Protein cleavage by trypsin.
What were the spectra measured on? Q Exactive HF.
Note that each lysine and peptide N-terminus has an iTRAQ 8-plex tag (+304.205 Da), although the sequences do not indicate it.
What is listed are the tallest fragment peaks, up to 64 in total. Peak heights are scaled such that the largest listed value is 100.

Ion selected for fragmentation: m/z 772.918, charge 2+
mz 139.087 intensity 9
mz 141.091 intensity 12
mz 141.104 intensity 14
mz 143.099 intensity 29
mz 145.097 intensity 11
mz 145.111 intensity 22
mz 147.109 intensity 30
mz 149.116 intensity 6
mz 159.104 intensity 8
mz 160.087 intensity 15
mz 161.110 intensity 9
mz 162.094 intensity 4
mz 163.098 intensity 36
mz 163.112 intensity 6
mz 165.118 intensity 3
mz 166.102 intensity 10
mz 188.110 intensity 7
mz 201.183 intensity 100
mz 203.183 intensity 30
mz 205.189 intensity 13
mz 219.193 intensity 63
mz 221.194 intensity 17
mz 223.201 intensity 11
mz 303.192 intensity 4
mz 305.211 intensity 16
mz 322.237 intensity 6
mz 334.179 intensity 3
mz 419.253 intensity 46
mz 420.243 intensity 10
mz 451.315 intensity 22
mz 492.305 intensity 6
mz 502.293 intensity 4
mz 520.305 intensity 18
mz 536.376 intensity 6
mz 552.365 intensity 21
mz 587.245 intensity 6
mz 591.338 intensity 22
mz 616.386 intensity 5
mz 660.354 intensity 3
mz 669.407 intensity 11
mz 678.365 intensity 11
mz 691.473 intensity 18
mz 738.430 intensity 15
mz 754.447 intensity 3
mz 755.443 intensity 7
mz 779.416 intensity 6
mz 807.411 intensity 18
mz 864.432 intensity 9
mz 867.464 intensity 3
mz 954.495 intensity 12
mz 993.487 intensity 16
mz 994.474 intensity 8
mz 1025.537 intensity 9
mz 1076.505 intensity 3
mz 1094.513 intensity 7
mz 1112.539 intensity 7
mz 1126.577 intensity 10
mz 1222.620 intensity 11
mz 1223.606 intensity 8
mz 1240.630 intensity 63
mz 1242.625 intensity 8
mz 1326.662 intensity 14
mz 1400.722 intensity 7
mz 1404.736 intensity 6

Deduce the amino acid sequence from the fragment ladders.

The uncharged mass of the precursor at m/z 772.918 (2+) is 1543.821 Da.

y series, read from the C-terminus, starting from water plus a proton (19.018):
y1 451.315: +432.297 = K(+304.21)
y2 552.365: +101.050 = T
y(n) 738.430: +186.065 = a gap that may be W, or A + D, or E + G (this step gives no order)
y(n) 867.464: +129.034 = E
y(n) 954.495: +87.031 = S
y(n) 1025.537: +71.042 = A
y(n) 1126.577: +101.040 = T
From: last y ion; to: whole peptide (MH+); difference: 418.25 = N with the terminal +304.21

b series from the N-terminal end, starting value H+ (1.007):
b1 419.253: +418.246 = N with the terminal +304.21
b2 520.305: +101.052 = T
b3 591.338: +71.033 = A
b4 678.365: +87.027 = S
b5 807.411: +129.046 = E
b6 864.432: +57.021 = G
b7 993.487: +129.055 = E
Difference between MH+ less water and the last b ion: 533.33 = a gap that may be K(+304.21) + T (this step gives no order)

The peptide assignment is NTASEGETK, for which the calculated mass is 1543.830 Da.

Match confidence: 0.99
Matched peaks: {"intact tag": 305.21, "b1": 419.25, "y1": 451.32, "a2": 492.31, "b2-H2O": 502.29, "b2": 520.31, "y2": 552.37, "b3": 591.34, "b4-H2O": 660.35, "b4": 678.37, "y4": 738.43, "a5": 779.42, "b5": 807.41, "b6": 864.43, "y5": 867.46, "y6": 954.50, "b7": 993.49, "y7": 1025.54, "b8-H2O": 1076.51, "b8": 1094.51, "y8": 1126.58}